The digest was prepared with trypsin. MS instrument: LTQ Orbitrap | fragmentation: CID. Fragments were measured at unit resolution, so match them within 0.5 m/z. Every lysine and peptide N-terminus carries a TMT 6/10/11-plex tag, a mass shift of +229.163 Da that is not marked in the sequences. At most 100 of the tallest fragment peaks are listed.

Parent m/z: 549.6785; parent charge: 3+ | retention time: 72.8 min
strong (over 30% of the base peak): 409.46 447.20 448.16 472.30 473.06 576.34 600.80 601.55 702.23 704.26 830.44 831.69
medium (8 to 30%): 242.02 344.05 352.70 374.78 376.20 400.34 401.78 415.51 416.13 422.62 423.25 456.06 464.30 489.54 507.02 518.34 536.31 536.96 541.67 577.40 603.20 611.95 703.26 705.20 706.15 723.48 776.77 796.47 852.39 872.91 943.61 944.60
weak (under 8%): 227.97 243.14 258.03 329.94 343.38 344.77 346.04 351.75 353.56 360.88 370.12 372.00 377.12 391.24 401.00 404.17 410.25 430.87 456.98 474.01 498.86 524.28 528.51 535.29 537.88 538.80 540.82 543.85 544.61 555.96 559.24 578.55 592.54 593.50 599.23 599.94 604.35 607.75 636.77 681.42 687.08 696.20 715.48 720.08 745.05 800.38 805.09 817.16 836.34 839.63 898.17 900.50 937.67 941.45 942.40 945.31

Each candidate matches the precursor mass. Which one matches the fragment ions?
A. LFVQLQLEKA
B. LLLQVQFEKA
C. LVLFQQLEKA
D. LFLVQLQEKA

Candidate D. The b and y ion matches total 7 for A, 6 for B, 11 for C and 13 for D.

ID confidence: 0.99
Peaks accounted for: 447.20 = y2 | 576.34 = y3 | 704.26 = y4 | 352.70 = y4++ | 409.46 = y5++ | 603.20 = b3 | 702.23 = b4 | 830.44 = b5 | 416.13 = b5++ | 943.61 = b6 | 472.30 = b6++ | 536.31 = b7++ | 600.80 = b8++ | 400.34 = y5-H2O++ | 577.40 = y3 M+1 | 604.35 = b3 M+1 | 703.26 = b4 M+1 | 705.20 = y4 M+1 | 944.60 = b6 M+1